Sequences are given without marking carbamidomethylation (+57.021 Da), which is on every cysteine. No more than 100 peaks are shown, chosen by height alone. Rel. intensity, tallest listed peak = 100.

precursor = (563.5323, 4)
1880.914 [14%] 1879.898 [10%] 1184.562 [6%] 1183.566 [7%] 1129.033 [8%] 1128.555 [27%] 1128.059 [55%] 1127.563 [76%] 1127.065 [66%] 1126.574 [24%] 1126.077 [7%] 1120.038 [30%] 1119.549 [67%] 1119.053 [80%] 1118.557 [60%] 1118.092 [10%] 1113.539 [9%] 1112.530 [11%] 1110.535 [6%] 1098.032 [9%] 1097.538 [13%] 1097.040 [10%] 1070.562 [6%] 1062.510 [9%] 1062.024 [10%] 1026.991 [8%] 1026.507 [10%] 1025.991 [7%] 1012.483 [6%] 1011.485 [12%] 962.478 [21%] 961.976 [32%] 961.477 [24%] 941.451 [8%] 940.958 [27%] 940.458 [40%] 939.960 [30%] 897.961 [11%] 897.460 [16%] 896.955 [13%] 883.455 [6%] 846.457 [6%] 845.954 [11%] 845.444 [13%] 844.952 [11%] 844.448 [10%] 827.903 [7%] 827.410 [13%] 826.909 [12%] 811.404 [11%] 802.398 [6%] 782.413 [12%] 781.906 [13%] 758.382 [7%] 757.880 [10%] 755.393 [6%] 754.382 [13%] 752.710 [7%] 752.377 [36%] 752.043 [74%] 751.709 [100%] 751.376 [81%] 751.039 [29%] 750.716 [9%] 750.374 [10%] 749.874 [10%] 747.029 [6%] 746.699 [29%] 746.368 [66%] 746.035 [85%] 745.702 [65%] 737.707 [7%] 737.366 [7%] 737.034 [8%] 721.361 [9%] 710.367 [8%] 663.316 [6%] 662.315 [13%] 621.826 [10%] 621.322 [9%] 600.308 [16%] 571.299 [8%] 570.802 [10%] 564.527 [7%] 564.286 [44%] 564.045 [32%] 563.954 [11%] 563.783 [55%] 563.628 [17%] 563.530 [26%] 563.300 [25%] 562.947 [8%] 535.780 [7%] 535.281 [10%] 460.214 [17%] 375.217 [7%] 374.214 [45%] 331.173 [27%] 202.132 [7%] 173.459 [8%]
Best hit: EAREPGPGAETAAVPRWEEAK, secure, 99%
Mods: none; Share of listed intensity explained: 29%; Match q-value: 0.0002; From protein: Cytosolic 5'-nucleotidase 1A (Nt5c1a, A3KFX0); Order taken from the database: E1-R3, E4-P5, G6-P7, A9-E10, A13-P15, R16-W17, A20-K21
Peak annotations:
563.783,prec(4+) isotope
374.214,c3
940.458,z18(2+) isotope
961.976,c18(2+) isotope
939.960,z18(2+)
751.039,prec(3+)
331.173,z3
940.958,z18(2+) 2nd isotope
563.530,prec(4+)
961.477,c18(2+)
962.478,c18(2+) 2nd isotope
460.214,z4
897.460,c17(2+) isotope
600.308,c5
827.410,z16(2+) isotope
896.955,c17(2+)
662.315,y5
754.382,c7
826.909,z16(2+)
1011.485,c10
897.961,c17(2+) 2nd isotope
811.404,c8
621.826,z11(2+) isotope
570.802,z10(2+)
535.281,z9(2+)
721.361,z13(2+)
621.322,z11(2+)
571.299,z10(2+) isotope
1025.991,c19(2+)
1183.566,c12
535.780,z9(2+) isotope
375.217,c3 isotope
202.132,z2
1070.562,z9+H
1184.562,c12 isotope
1012.483,c10 isotope
802.398,z6
663.316,y5 isotope

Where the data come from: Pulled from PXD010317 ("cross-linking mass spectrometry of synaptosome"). Material from Mus musculus was analysed. Recorded for this sample: run type: fraction series; strain: C57BL/6; material: hippocampus; extract: synaptosome fraction; treatment: DSSO cross-linking; fraction: SCX fraction 18. The proteins had been digested by trypsin. Spectra were acquired by ETD fragmentation; the instrument was LTQ Orbitrap Elite.